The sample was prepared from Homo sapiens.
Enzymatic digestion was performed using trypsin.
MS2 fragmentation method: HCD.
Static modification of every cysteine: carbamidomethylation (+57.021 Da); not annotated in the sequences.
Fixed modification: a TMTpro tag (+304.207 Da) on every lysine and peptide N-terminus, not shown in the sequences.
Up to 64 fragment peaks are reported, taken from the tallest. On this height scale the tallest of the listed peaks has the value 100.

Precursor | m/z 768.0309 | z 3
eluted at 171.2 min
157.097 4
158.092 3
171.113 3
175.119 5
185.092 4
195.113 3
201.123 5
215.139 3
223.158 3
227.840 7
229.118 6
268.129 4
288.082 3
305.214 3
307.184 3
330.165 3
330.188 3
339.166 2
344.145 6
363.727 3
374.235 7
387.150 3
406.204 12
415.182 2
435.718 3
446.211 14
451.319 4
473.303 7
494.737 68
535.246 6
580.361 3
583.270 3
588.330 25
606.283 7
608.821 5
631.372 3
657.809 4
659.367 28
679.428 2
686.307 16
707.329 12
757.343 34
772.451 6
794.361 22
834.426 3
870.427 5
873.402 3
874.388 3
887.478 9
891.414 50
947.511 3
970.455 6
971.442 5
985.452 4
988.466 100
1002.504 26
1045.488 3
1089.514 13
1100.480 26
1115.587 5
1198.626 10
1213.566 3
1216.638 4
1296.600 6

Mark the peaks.
157.10: int PS-CO, 158.09: y1-NH3, 175.12: y1, 185.09: int PS, 195.11: int PP, 201.12: int LD-CO, 215.14: int LT, 229.12: int LD, 268.13: y5++, 305.21: whole tag, 330.17: int DLT, 344.15: int LDD, 406.20: y4, 415.18: int DALD, 446.21: y9++, 473.30: b2-H3PO4, 494.74: y10++, 535.25: y5, 583.27: int PPSTAE, 588.33: b3-H3PO4, 606.28: y6, 659.37: b4-H3PO4, 686.31: b3, 707.33: y7, 757.34: b4, 772.45: b5-H3PO4, 794.36: y8, 870.43: b5, 873.40: y9-H2O, 874.39: y9-NH3, 887.48: b6-H3PO4, 891.41: y9, 970.46: y10-H2O, 971.44: y10-NH3, 985.45: b6, 988.47: y10, 1002.50: b7-H3PO4, 1089.51: y11, 1100.48: b7, 1115.59: b8-H3PO4, 1213.57: b8, 1216.64: b9-H3PO4, 1296.60: b9-H2O

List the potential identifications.
S[+79.9663]VDALDDLTPPSTAESGSR, 99%

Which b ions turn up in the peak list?
b3, b4, b5, b6, b7 and b8.

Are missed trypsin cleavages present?
Zero missed sites.

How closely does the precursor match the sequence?
The theoretical value, m/z 768.0305, yields a relative error of +0.5 ppm.

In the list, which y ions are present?
y1, y4, y5, y6, y7, y8, y9, y10 and y11.